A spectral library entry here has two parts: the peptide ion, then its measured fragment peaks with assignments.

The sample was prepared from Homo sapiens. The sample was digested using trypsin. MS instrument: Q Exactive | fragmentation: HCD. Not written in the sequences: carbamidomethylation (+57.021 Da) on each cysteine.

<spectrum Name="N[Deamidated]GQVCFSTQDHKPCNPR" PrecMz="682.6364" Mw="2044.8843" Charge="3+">
<Mz>145.061 172.071 173.056 175.120 178.054 183.112 186.087 190.082 200.140 210.026 228.136 255.109 259.140 260.107 266.162 272.172 273.119 280.113 283.103 289.151 301.114 308.107 337.150 354.180 355.160 371.140 372.187 382.173 383.154 386.201 400.183 454.729 469.059 471.057 512.243 532.215 543.189 549.578 560.215 576.272 582.605 619.282 619.613 625.285 626.794 638.622 638.951 643.297 644.623 661.302 665.290 670.311 670.952 671.618 676.627 676.960 697.325 699.344 734.838 735.337 739.270 743.843 771.390 806.341 814.855 815.351 823.860 838.326 844.389 864.390 864.891 873.396 874.879 876.333 908.450 927.979 928.904 937.426 965.936 987.402 993.515 1004.425 1023.473 1103.498 1151.528 1339.616</Mz>
<intensity>0.05 0.07 0.14 0.01 0.02 0.03 0.06 0.19 0.02 0.02 0.02 0.04 0.01 0.03 0.03 0.04 0.07 0.02 0.19 0.02 0.63 0.02 0.04 0.02 0.08 0.02 0.11 0.03 0.05 0.04 0.15 0.08 0.02 0.04 0.02 0.01 0.02 0.04 0.03 0.02 0.03 0.07 0.13 0.02 0.09 0.02 0.02 0.45 0.03 0.02 0.02 0.26 0.02 0.01 0.04 0.13 0.03 0.08 0.03 0.04 0.04 0.34 0.08 0.02 0.09 0.14 1.00 0.02 0.05 0.03 0.05 0.50 0.01 0.02 0.13 0.02 0.03 0.02 0.04 0.02 0.02 0.12 0.03 0.05 0.02 0.02</intensity>
<label>"a2" "" "b2" "y1" "" "" "int GQ" "" "int QV-CO" "" "int QV" "" "" "int VC" "int HK" "y2" "a3" "int CF-CO" "b3-H2O" "" "b3" "int CF" "" "" "" "" "a4" "b4-H2O" "b4-NH3" "y6(2+)" "b4" "y7(2+)" "" "" "y8(2+)" "a5" "b5-NH3" "" "b5" "y9(2+)" "" "" "" "y15(3+)" "y10(2+)" "" "" "y5" "" "y11-H2O(2+)" "" "y11(2+)" "" "" "prec-H2O(3+)" "prec-NH3(3+)" "" "" "y12-H2O(2+)" "y12-NH3(2+)" "" "y12(2+)" "y6" "" "y13-H2O(2+)" "y13-NH3(2+)" "y13(2+)" "" "" "y14-H2O(2+)" "y14-NH3(2+)" "y14(2+)" "" "" "y7" "" "y15-NH3(2+)" "y15(2+)" "y16(2+)" "" "" "" "y8" "" "y9" "y11"</label>
</spectrum>
P(correct): 0.98

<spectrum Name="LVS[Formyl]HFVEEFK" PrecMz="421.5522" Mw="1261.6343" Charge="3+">
<Mz>101.071 101.108 102.056 103.022 110.071 120.081 123.117 129.102 130.086 134.993 136.076 143.094 143.117 147.113 156.077 160.043 164.082 171.047 173.129 175.119 178.054 183.149 185.165 201.123 202.108 207.088 208.072 210.025 211.010 212.041 213.159 219.150 225.098 235.083 236.067 253.093 259.092 260.143 276.172 281.088 285.136 294.181 304.152 315.167 324.168 334.152 335.135 352.160 359.203 363.219 371.706 372.164 380.224 382.152 400.162 404.200 405.214 423.226 439.967 441.968 465.247 468.234 471.239 472.289 480.238 481.224 481.684 499.228 505.234 507.743 508.230 516.299 516.743 525.748 530.744 534.260 552.266 557.777 566.276 575.282 598.304 601.388 610.265 628.276 629.384 642.295 651.332 672.407 727.356 739.303 757.310 758.331 798.401 838.385 856.382 904.393 935.471 1003.457 1050.494 1051.514</Mz>
<intensity>0.02 0.02 0.08 0.06 0.27 0.70 0.08 0.49 0.26 0.50 0.20 0.05 0.03 0.47 0.33 0.02 0.07 0.03 0.08 0.10 0.07 0.03 0.94 0.06 0.07 0.02 0.02 0.30 0.13 0.06 0.14 0.05 0.52 0.08 0.06 0.25 0.02 0.02 0.08 0.18 0.03 0.77 0.06 0.03 0.06 0.07 0.03 0.21 0.02 0.02 0.02 0.02 0.02 0.06 0.15 0.06 0.07 0.09 0.14 0.03 0.03 0.45 0.07 0.27 0.04 0.09 0.11 0.17 0.08 0.02 0.05 0.07 0.62 0.98 0.03 0.07 0.25 0.02 0.40 0.60 0.03 0.03 0.05 0.09 0.08 0.03 0.37 0.05 0.03 0.11 0.17 0.06 1.00 0.03 0.12 0.02 0.06 0.03 0.12 0.05</intensity>
<label>"" "immonium K" "immonium E" "" "immonium H" "immonium F" "" "y1-H2O" "y1-NH3" "" "" "" "" "y1" "" "" "" "" "" "" "" "" "a2" "" "" "" "" "" "" "" "b2" "" "int S[Formyl]H-CO" "int S[Formyl]H-H2O" "" "int S[Formyl]H" "int EE" "" "y2-H2O" "" "int HF" "y2" "" "" "" "int VS[Formyl]H-H2O" "" "int VS[Formyl]H" "" "" "" "" "" "int S[Formyl]HF-H2O" "int S[Formyl]HF" "" "y3-H2O" "y3" "" "" "b4" "y7(2+)" "" "" "" "" "" "int VS[Formyl]HF" "" "" "" "" "y8-H2O(2+)" "y8(2+)" "" "y4-H2O" "y4" "" "y9-H2O(2+)" "y9(2+)" "" "" "" "" "" "" "y5" "" "" "" "" "" "y6" "" "" "" "y7" "" "y8" ""</label>
</spectrum>
P(correct): 0.90